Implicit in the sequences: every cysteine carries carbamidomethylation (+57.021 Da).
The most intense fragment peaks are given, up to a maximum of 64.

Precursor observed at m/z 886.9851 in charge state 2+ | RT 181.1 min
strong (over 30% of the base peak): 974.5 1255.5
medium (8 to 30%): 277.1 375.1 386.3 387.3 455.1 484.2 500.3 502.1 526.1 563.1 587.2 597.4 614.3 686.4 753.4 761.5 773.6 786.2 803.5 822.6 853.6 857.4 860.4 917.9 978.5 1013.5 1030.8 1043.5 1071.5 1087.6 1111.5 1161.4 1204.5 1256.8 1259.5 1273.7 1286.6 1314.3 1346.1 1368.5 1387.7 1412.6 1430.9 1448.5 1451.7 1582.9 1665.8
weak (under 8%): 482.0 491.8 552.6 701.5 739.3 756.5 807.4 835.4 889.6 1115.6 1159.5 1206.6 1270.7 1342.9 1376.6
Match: NGMTNPALNVFNILVR
Conf.: high
PTMs: none | Molecular formula: C78H129N23O22S | Theoretical neutral mass: 1771.9403 Da | Precursor mass error: +8.6 ppm | Residues whose order the peaks leave open: N1-N5, P6-A7, L14-R16
Identified fragments: y8 = 974.5, y11 = 1255.5, y6 = 761.5, y5 = 614.3, y3 = 387.3, y9 = 1087.6, y7 = 860.4, b13-H2O = 1368.5, b7 = 686.4, y4 = 500.3, a6 = 587.2, b4-H2O = 386.3, b12 = 1273.7, y5-NH3 or b6-H2O = 597.4, b11 = 1159.5

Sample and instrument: Source organism: Leishmania donovani. The enzyme used for digestion was trypsin. Tandem mass spectra were obtained on LTQ Orbitrap Velos. Fragment m/z values are accurate only to about 0.5.